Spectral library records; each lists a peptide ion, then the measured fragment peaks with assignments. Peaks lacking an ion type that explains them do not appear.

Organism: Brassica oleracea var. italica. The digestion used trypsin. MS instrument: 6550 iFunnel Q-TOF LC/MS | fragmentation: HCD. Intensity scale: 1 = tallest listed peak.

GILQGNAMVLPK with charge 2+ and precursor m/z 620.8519
```
84.08 (0.02) imm. K-NH3
86.10 (1.00) imm. L/I
101.07 (0.05) imm. Q
143.12 (0.46) a2
171.11 (0.15) b2
242.15 (0.25) internal LQ
244.16 (0.30) y2
266.18 (0.02) b3-H2O
284.19 (0.08) b3
299.17 (0.02) internal LQG
479.25 (0.05) y9^2+
535.80 (0.09) y10^2+
829.45 (0.13) y8
940.48 (0.04) y9-NH3
957.50 (0.07) y9
```
Match confidence: 0.99

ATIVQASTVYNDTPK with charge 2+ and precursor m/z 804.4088
```
70.06 (0.02) imm. P
72.08 (0.07) imm. V
84.08 (0.03) imm. K-NH3
86.10 (1.00) imm. L/I
129.10 (0.10) y1-H2O
147.11 (0.03) y1
155.08 (0.07) b2-H2O
173.09 (0.09) b2
213.16 (0.02) internal IV
244.17 (0.18) y2
268.17 (0.98) b3-H2O
286.18 (0.27) b3
345.21 (0.11) y3
385.25 (0.10) b4
495.29 (0.08) b5-H2O
603.79 (0.09) y11-NH3^2+
652.82 (0.04) y12-H2O^2+
718.37 (0.09) y13^2+
795.40 (0.03) p-H2O^2+
836.43 (0.03) y7
937.46 (0.04) y8
1024.50 (0.15) y9
1095.51 (0.07) y10
1223.58 (0.10) y11
1322.66 (0.03) y12
```
Match confidence: 0.99